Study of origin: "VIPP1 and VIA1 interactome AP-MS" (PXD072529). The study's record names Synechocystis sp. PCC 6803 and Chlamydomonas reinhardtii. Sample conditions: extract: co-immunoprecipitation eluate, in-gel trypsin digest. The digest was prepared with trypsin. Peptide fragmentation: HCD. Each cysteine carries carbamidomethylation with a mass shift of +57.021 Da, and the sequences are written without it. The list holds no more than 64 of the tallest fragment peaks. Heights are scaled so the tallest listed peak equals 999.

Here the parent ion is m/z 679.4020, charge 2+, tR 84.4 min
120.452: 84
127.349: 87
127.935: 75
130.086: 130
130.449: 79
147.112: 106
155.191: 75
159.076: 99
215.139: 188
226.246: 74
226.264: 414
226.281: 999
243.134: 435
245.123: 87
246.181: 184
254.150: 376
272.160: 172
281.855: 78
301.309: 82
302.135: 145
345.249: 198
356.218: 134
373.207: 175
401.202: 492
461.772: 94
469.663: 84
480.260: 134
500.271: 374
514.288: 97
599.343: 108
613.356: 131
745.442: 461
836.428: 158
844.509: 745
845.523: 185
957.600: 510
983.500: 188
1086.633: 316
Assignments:
* 147.112 = y1
* 246.181 = y2
* 345.249 = y3
* 745.442 = y7
* 844.509 = y8
* 957.600 = y9
* 1086.633 = y10
* 159.076 = b2
* 272.160 = b3
* 401.202 = b4
* 514.288 = b5
* 613.356 = b6
* 130.086 = y1-NH3
* 254.150 = b3-H2O
* 373.207 = a4
* 215.139 = int. TI
* 243.134 = int. IE
* 302.135 = int. VSD
* 356.218 = int. IEI
Peptide call: GTIEIVSDVVVVK
Chance of being right: 99%
Alternative assignments: nothing close
Molecular formula: C61H108N14O20; Monoisotopic mass: 1356.7864 Da; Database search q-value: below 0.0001; Source protein: 60S acidic ribosomal protein P0 (CHLRE_12g520500v5, A8J5Z0); Taxon: Chlamydomonas reinhardtii; Order not fixed by the main ion series: G1-T2, S7-V10